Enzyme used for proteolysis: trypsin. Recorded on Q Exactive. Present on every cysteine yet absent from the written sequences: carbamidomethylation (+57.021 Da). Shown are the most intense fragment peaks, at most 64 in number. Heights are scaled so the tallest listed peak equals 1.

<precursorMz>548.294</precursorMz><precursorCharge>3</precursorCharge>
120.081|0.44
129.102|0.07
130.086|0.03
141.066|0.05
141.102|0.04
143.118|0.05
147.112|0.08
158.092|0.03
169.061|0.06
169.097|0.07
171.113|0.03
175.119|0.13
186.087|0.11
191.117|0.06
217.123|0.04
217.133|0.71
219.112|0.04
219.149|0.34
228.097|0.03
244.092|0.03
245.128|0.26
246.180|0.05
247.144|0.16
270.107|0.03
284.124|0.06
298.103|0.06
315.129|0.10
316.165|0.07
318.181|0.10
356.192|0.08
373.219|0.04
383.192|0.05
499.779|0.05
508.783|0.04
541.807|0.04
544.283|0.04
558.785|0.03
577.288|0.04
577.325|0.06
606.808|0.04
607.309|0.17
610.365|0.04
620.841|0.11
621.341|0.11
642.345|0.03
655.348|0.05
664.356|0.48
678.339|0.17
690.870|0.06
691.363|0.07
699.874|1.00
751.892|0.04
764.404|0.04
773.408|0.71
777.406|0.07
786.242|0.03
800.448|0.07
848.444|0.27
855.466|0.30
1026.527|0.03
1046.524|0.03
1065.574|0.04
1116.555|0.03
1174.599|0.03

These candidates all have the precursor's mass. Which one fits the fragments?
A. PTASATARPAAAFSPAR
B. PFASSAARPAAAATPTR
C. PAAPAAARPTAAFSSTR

PFASSAARPAAAATPTR, option B.

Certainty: 99%
Annotated peaks:
699.874 y15²⁺
773.408 y16²⁺
217.133 a2
664.356 y14²⁺
120.081 immonium F
855.466 y9
245.128 b2
175.119 y1
621.341 y13²⁺+i
620.841 y13²⁺
356.192 y3-NH3
316.165 b3
169.097 int(PA)
691.363 y15-NH3²⁺
690.870 y15-H2O²⁺
191.117 int(FA-CO)
577.325 y12²⁺
655.348 y14-H2O²⁺
141.102 int(PA-CO)
1065.574 y11-NH3
373.219 y3
764.404 y16-H2O²⁺
219.112 int(FA)
541.807 y11²⁺
158.092 y1-NH3